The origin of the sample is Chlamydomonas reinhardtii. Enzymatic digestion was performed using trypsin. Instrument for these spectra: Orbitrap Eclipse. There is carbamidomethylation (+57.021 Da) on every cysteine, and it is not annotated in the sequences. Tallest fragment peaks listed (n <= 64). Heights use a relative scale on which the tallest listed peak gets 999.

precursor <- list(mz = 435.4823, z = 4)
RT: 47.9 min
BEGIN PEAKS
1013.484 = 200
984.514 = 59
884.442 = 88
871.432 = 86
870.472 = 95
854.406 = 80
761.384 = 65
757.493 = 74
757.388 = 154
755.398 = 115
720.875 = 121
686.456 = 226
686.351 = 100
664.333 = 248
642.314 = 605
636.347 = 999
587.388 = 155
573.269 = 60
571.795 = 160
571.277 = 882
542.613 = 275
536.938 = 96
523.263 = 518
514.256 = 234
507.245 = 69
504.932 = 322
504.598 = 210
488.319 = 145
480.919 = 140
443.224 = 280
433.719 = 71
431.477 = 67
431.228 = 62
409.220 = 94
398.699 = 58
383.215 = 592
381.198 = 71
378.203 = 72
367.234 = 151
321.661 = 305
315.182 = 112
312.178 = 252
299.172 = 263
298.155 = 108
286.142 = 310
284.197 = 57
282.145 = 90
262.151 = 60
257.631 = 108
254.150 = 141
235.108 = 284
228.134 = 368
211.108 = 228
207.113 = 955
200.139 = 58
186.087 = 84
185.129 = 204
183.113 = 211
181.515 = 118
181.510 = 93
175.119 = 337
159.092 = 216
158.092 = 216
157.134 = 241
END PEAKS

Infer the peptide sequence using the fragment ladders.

The precursor at m/z 435.4823 with charge 4+ has a neutral mass of 1737.900 Da.

y series, C-terminal end first, starting from the mass of water plus a proton (19.018):
y1 175.119: +156.101 = R
y2 312.178: +137.059 = H
y3 383.215: +71.037 = A
y4 514.256: +131.041 = M
y5 571.277: +57.021 = G
y6 642.314: +71.037 = A
y7 755.398: +113.084 = L/I
y8 884.442: +129.044 = E
y9 1013.484: +129.042 = E
The last y ion falls 725.42 short of MH+, which corresponds to residues not identified by this step

b series from the N-terminal end, starting value H+ (1.007):
b2 228.134: +227.127 = a gap (could be A + R, or L/I + N, or Q + V, in either order)
b3 299.172: +71.038 = A
b(n) 984.514: +685.342 = residues not identified by this step

Across the two ladders, b 299.172 to the complement of y 1013.484: 427.26 = residues not identified by this step

What the steps support is [gap 227.127]A[gap 427.26]EELAGMAHR; they leave the rest open. L is written for L/I.

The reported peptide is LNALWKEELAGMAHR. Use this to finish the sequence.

LN weighs 227.127, for the gap of 227.127.
LWK weighs 427.258, for the gap of 427.26.
Calculated mass 1737.898 Da; observed 1737.900 Da.

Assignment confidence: very strong
Ion assignments: 571.277 y5; 642.314 y6; 383.215 y3; 228.134 b2; 175.119 y1; 504.932 y13^3+ iso1; 286.142 y5^2+; 321.661 y6^2+; 443.224 y11^3+; 542.613 y14^3+; 299.172 b3; 312.178 y2; 664.333 y11^2+; 157.134 int AL-CO; 514.256 y4; 211.108 b2-NH3; 159.092 imm. W; 158.092 y1-NH3; 504.598 y13^3+; 185.129 int AL; 1013.484 y9; 480.919 y12^3+; 720.875 y12^2+; 755.398 y7; 315.182 int WK; 257.631 y4^2+; 282.145 b3-NH3; 884.442 y8; 186.087 int NA; 378.203 y7^2+; 381.198 y10^3+; 433.719 y8-H2O^2+; 507.245 y9^2+; 431.477 p-NH3^4+ iso1; 431.228 p-NH3^4+; 573.269 int WKEE; 984.514 b8; 200.139 a2